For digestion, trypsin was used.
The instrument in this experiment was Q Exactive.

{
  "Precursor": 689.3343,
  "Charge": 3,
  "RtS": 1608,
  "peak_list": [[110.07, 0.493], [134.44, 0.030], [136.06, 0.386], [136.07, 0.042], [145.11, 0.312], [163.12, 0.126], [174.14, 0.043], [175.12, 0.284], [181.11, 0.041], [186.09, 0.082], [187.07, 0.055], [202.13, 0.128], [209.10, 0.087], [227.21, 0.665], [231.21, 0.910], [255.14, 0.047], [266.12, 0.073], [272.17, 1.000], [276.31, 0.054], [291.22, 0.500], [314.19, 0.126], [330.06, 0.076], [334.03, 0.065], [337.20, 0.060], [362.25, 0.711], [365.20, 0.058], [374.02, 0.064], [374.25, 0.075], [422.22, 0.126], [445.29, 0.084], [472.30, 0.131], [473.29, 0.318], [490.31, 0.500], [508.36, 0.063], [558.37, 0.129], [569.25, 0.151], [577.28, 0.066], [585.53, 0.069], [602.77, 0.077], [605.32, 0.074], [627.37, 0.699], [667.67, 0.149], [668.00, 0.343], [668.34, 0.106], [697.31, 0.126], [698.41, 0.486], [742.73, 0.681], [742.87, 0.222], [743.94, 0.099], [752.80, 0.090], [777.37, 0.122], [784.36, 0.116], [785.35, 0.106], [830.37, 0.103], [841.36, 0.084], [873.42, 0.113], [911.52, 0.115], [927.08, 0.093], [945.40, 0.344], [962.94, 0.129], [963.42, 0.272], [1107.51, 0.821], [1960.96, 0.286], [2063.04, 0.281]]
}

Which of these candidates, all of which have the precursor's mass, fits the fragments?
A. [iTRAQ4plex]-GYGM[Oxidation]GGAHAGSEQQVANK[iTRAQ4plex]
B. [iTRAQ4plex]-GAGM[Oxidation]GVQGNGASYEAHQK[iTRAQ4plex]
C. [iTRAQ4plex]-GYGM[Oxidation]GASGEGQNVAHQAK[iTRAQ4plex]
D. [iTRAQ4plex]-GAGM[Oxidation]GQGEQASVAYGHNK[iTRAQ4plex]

C = [iTRAQ4plex]-GYGM[Oxidation]GASGEGQNVAHQAK[iTRAQ4plex].

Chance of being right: 99%
Peak assignments: {"291.22": "y1", "362.25": "y2", "490.31": "y3", "627.37": "y4", "314.19": "y4^2+", "698.41": "y5", "911.52": "y7", "202.13": "b1", "365.20": "b2", "422.22": "b3", "569.25": "b4", "697.31": "b6", "841.36": "b8", "473.29": "y3-NH3", "777.37": "b8-CH4SO", "174.14": "a1", "337.20": "a2", "110.07": "immonium H", "145.11": "intact tag"}